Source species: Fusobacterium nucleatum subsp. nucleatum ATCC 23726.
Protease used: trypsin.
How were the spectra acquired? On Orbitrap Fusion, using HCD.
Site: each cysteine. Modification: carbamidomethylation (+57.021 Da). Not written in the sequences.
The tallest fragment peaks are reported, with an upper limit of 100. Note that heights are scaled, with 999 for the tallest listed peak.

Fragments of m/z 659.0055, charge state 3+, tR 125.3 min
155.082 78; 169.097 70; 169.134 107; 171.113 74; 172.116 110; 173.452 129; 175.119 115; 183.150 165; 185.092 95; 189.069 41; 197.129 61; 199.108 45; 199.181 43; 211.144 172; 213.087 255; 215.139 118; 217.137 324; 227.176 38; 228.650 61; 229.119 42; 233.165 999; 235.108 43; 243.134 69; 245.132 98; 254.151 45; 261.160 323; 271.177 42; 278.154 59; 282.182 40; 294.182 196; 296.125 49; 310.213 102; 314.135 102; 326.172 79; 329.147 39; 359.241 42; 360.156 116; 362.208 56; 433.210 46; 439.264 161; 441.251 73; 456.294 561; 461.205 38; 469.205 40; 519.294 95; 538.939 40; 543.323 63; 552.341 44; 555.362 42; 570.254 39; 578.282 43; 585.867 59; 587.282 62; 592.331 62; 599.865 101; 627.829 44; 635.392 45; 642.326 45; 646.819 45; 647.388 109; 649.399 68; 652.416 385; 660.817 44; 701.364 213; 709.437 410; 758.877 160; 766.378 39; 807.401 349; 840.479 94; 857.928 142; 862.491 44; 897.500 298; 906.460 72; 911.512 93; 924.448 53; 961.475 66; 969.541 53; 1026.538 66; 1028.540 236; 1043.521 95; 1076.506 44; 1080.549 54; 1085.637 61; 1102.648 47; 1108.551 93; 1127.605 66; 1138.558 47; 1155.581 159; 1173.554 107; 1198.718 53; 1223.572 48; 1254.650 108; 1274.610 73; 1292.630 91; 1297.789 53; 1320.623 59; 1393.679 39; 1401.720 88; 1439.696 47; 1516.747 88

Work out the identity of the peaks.
294.182 (y2) | 441.251 (y3) | 278.154 (y4(2+)) | 642.326 (y5) | 911.512 (y7) | 1026.538 (y8) | 1155.581 (y9) | 1254.650 (y10) | 627.829 (y10(2+)) | 1401.720 (y11) | 701.364 (y11(2+)) | 1516.747 (y12) | 758.877 (y12(2+)) | 807.401 (y13(2+)) | 857.928 (y14(2+)) | 261.160 (b2) | 362.208 (b3) | 1138.558 (y9-NH3) | 233.165 (a2) | 296.125 (int TPD-H2O) | 314.135 (int TPD) | 360.156 (int PDF) | 461.205 (int TPDF)

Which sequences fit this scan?
FITPDFVEDRISNFFK - very high

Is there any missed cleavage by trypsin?
It contains 1, located after R10.

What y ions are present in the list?
y2, y3, y4, y5, y7, y8, y9, y10, y11, y12, y13 and y14.

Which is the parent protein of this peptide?
VacJ-like protein (HMPREF0397_2113, D5RFX8), residues 84 to 99.

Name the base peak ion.
m/z 233.165 represents a2, namely the first 2 residues (FI), charge 1+, minus CO.